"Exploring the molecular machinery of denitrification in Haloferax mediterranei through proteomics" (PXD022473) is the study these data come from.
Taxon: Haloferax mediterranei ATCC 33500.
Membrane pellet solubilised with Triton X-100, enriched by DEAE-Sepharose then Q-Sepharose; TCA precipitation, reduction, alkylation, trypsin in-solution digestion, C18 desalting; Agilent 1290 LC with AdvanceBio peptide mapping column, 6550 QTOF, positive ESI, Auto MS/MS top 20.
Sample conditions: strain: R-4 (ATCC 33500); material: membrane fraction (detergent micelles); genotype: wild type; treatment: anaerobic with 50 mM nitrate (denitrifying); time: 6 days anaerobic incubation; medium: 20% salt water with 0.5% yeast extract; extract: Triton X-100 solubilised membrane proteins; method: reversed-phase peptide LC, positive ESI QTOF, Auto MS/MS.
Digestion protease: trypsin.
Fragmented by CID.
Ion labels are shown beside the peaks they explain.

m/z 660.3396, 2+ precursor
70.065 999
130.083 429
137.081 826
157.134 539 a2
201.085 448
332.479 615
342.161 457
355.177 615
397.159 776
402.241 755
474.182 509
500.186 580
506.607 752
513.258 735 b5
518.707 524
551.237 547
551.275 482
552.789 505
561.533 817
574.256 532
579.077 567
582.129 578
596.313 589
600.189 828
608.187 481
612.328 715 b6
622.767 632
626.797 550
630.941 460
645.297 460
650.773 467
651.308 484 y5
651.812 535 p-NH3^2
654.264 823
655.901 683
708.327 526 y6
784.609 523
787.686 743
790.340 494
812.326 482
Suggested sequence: AIAEQVGVDDFR
Confidence: very likely, 90%
Alternatives: none close
PTMs: none; Elemental formula: C57H90N16O20; Bond coverage: 3 of 11; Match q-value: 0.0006; Protein: P-type Cu(+) transporter (zntA1, I3RAY9); Position in protein: 735-746; Organism: Haloferax mediterranei; Order not fixed by the main ion series: A1-Q5, V8-R12